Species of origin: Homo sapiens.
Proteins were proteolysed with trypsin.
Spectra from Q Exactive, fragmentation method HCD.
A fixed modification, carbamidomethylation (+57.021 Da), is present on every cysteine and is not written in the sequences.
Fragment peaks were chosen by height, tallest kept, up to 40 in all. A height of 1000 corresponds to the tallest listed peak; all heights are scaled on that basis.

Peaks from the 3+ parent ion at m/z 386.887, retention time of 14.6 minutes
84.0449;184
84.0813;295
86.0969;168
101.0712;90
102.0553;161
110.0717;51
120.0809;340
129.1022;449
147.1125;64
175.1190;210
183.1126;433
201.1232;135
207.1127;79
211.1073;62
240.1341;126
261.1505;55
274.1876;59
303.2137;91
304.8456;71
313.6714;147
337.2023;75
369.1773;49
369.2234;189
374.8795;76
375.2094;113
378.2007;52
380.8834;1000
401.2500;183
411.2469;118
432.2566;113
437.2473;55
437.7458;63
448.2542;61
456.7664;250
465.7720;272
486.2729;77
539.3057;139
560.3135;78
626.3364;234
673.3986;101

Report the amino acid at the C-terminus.
That is arginine (R).

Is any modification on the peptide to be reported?
None.

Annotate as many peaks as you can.
  84.0449 E-H2O immonium
  84.0813 K-NH3 immonium
  86.0969 L/I immonium
  101.0712 Q immonium
  102.0553 a_1
  175.1190 y_1
  201.1232 a_2
  211.1073 b_2-H2O
  303.2137 y_2
  337.2023 y_5^2
  380.8834 precursor-H2O^3
  401.2500 y_6^2
  432.2566 y_3
  456.7664 y_7-H2O^2
  465.7720 y_7^2
  560.3135 y_4
  673.3986 y_5

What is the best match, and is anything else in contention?
1) EVEKLQEKR, probability 0.99

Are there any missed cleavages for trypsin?
The enzyme failed to cut after K4 and K8, giving a count of 2.

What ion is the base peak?
The peak at m/z 380.8834 is the ion precursor-H2O^3, which here means the whole peptide after loss of water.